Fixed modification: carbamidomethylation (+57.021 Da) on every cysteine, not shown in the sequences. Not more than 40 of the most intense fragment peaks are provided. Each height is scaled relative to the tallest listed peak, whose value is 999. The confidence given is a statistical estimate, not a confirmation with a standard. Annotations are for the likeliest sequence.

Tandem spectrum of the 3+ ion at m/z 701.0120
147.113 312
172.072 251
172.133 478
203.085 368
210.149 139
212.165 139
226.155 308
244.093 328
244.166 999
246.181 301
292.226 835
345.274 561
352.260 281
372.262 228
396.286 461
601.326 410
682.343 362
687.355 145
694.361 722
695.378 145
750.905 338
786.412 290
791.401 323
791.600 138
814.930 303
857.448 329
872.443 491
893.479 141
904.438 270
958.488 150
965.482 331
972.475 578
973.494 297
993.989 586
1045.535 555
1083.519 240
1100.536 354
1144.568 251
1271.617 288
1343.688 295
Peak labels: 147.113 y1, 172.072 b2, 226.155 y2-H2O, 244.093 int GGE, 244.166 y2, 372.262 y3, 601.326 y9++, 694.361 y10++, 750.905 y11++, 814.930 y12++, 872.443 y13++, 965.482 y15++, 993.989 y16++, 1045.535 y8
Proposed sequence: [+43.0058]-AGGEDQLWRPYYSYKPK
Match confidence: secure
Modified residues: carbamylation on the N-terminus
Formula: C97H137N25O28
Error: +3.7 ppm
Bonds covered: 11 of 16
Source protein: Zinc finger and BTB domain-containing protein 4 (ZBTB4, Q9P1Z0)
Position in protein: 657-673
Order not shown by the fragments: G3-E4, P10-Y14

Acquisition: The sample derives from Homo sapiens. Sample conditions: strain: U2OS; treatment: untreated; time: 0 h; extract: His10-SUMO-2 conjugate purification (denaturing). enzyme=trypsin. The method of fragmentation was HCD.